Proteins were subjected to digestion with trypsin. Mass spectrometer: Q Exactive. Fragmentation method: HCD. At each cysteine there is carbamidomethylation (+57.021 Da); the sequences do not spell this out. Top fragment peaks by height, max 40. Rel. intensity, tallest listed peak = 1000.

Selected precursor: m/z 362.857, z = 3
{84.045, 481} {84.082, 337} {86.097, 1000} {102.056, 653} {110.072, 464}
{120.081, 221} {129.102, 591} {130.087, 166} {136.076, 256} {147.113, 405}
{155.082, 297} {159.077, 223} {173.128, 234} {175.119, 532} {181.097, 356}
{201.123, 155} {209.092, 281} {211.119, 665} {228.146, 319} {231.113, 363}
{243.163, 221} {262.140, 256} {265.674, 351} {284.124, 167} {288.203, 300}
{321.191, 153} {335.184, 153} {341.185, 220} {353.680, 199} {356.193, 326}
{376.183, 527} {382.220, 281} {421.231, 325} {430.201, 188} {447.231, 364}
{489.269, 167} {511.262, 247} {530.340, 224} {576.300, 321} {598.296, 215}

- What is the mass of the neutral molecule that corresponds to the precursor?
  The neutral mass is 1085.549 Da, from (m/z − 1.00728) × 3.

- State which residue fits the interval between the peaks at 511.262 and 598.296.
  The residue matching the gap of 87.034 is serine (S), residue mass 87.032.

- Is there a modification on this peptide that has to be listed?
  Negative.

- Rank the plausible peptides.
  ARPGESLNDK (0.99)

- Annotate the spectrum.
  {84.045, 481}[E-H2O immonium] {84.082, 337}[K-NH3 immonium] {86.097, 1000}[L/I immonium] {102.056, 653}[E immonium] {110.072, 464}[?]
{120.081, 221}[?] {129.102, 591}[y1-H2O] {130.087, 166}[y1-NH3] {136.076, 256}[?] {147.113, 405}[y1]
{155.082, 297}[?] {159.077, 223}[?] {173.128, 234}[?] {175.119, 532}[?] {181.097, 356}[?]
{201.123, 155}[?] {209.092, 281}[?] {211.119, 665}[b2-NH3] {228.146, 319}[b2] {231.113, 363}[?]
{243.163, 221}[?] {262.140, 256}[y2] {265.674, 351}[?] {284.124, 167}[internal PGE] {288.203, 300}[?]
{321.191, 153}[?] {335.184, 153}[?] {341.185, 220}[?] {353.680, 199}[?] {356.193, 326}[b7++]
{376.183, 527}[y3] {382.220, 281}[b4] {421.231, 325}[?] {430.201, 188}[?] {447.231, 364}[?]
{489.269, 167}[y4] {511.262, 247}[b5] {530.340, 224}[?] {576.300, 321}[y5] {598.296, 215}[b6]

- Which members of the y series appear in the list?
  y1, y2, y3, y4 and y5.

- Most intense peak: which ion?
  Assignment for m/z 86.097: L/I immonium, i.e. the immonium ion of leucine or isoleucine.

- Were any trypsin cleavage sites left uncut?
  Count: 0.